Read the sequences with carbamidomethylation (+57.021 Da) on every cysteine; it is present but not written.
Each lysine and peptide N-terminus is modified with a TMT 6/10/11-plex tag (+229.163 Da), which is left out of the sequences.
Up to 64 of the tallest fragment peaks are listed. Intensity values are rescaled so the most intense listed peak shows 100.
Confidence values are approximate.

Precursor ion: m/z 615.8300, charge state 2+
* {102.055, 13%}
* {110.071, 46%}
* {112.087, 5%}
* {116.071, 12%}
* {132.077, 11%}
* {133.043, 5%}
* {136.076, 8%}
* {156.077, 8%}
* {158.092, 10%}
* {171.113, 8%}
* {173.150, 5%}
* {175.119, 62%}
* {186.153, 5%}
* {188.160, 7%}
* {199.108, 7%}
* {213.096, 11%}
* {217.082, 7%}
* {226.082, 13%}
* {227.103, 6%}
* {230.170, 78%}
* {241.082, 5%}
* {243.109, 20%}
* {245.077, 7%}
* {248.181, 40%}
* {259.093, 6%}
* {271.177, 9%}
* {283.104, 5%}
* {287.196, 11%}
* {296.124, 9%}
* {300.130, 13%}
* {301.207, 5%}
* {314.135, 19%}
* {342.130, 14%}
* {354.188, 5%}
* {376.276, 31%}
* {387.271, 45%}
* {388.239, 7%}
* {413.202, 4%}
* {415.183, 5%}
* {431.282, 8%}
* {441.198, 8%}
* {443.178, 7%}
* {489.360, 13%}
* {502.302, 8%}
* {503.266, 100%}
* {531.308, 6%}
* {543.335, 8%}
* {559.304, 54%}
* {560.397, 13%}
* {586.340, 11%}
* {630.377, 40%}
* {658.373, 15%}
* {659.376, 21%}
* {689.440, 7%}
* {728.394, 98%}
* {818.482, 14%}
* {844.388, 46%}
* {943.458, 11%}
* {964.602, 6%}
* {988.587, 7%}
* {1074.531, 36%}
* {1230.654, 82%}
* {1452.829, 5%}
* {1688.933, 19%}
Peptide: GTDPEDVIR
Conf.: confident
Mods: only the fixed ones
Precursor mass error: -0.0 ppm
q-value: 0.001
Measured neutral mass: 1229.645 Da
Peptide ends: one end was not made by the enzyme
Peaks accounted for:
* {102.055, 13%} = immonium E
* {110.071, 46%} = n/a
* {112.087, 5%} = immonium R-NH3
* {116.071, 12%} = n/a
* {132.077, 11%} = n/a
* {133.043, 5%} = n/a
* {136.076, 8%} = n/a
* {156.077, 8%} = n/a
* {158.092, 10%} = y1-NH3+
* {171.113, 8%} = n/a
* {173.150, 5%} = n/a
* {175.119, 62%} = y1+
* {186.153, 5%} = n/a
* {188.160, 7%} = n/a
* {199.108, 7%} = n/a
* {213.096, 11%} = n/a
* {217.082, 7%} = n/a
* {226.082, 13%} = n/a
* {227.103, 6%} = n/a
* {230.170, 78%} = intact tag
* {241.082, 5%} = n/a
* {243.109, 20%} = n/a
* {245.077, 7%} = n/a
* {248.181, 40%} = n/a
* {259.093, 6%} = n/a
* {271.177, 9%} = y2-NH3+
* {283.104, 5%} = n/a
* {287.196, 11%} = n/a
* {296.124, 9%} = TDP-H2O internal
* {300.130, 13%} = n/a
* {301.207, 5%} = n/a
* {314.135, 19%} = TDP internal
* {342.130, 14%} = DPE internal
* {354.188, 5%} = n/a
* {376.276, 31%} = n/a
* {387.271, 45%} = y3+
* {388.239, 7%} = b2+
* {413.202, 4%} = n/a
* {415.183, 5%} = n/a
* {431.282, 8%} = n/a
* {441.198, 8%} = PEDV internal
* {443.178, 7%} = TDPE internal
* {489.360, 13%} = n/a
* {502.302, 8%} = y4+
* {503.266, 100%} = b3+
* {531.308, 6%} = n/a
* {543.335, 8%} = n/a
* {559.304, 54%} = n/a
* {560.397, 13%} = n/a
* {586.340, 11%} = n/a
* {630.377, 40%} = n/a
* {658.373, 15%} = n/a
* {659.376, 21%} = n/a
* {689.440, 7%} = n/a
* {728.394, 98%} = y6+
* {818.482, 14%} = n/a
* {844.388, 46%} = b6+
* {943.458, 11%} = b7+
* {964.602, 6%} = n/a
* {988.587, 7%} = n/a
* {1074.531, 36%} = n/a
* {1230.654, 82%} = precursor+
* {1452.829, 5%} = n/a
* {1688.933, 19%} = n/a

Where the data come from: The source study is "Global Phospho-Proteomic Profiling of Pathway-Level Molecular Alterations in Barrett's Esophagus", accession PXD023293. Taxon: Homo sapiens. Experimental condition: material: esophageal biopsy; multiplexed: Barrett's esophagus, paired adjacent normal and non-Barrett's control biopsies. The protease used was trypsin. Acquisition was done on Q Exactive HF-X. Processing: isotope clusters collapsed and converted to charge 1; other peaks left as measured.